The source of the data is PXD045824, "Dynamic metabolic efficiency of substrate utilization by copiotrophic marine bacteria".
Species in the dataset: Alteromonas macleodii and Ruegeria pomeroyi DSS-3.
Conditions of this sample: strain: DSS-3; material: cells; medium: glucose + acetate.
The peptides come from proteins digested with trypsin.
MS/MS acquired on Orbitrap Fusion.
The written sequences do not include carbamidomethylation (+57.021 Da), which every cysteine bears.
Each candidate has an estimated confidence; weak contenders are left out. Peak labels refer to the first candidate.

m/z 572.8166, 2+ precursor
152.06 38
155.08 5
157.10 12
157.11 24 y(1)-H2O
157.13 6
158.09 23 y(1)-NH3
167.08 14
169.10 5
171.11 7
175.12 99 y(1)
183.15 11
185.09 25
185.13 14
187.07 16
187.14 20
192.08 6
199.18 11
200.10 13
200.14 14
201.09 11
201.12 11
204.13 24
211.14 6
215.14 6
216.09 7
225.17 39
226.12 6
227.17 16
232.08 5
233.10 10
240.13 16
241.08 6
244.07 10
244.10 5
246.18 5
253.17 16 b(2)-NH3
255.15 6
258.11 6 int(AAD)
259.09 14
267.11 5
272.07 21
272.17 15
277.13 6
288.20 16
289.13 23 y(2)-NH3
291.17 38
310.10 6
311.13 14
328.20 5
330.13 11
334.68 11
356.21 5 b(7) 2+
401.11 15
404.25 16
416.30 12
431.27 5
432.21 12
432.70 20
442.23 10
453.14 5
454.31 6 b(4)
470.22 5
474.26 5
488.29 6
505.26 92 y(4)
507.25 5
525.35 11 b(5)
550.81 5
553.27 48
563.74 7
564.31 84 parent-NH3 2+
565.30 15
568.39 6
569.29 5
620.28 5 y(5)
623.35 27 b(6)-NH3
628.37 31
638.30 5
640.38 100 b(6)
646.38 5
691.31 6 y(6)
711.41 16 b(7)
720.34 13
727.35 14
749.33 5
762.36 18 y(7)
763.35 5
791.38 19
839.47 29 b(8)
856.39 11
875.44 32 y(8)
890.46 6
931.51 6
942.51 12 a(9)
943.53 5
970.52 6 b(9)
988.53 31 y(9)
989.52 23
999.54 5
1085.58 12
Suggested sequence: RILAADAQMR
Confidence: 0.99
Modifications: none | Elemental formula: C47H85N17O14S | Precursor mass error: +0.3 ppm | Share of listed intensity explained: 42% | Cleavages seen: 9 of 9 | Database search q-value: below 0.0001 | Protein: Cytochrome c-type biogenesis protein CycH (cycH, Q5LQY3) | Protein positions: 71-80 | Organism: Ruegeria pomeroyi | Neutral mass: 1143.619 Da
Probably co-isolated: QCEYCLSGK (2+), giving 204.13 -> y(2), 291.17 -> y(3), 404.25 -> y(4), 727.35 -> y(6), 856.39 -> y(7)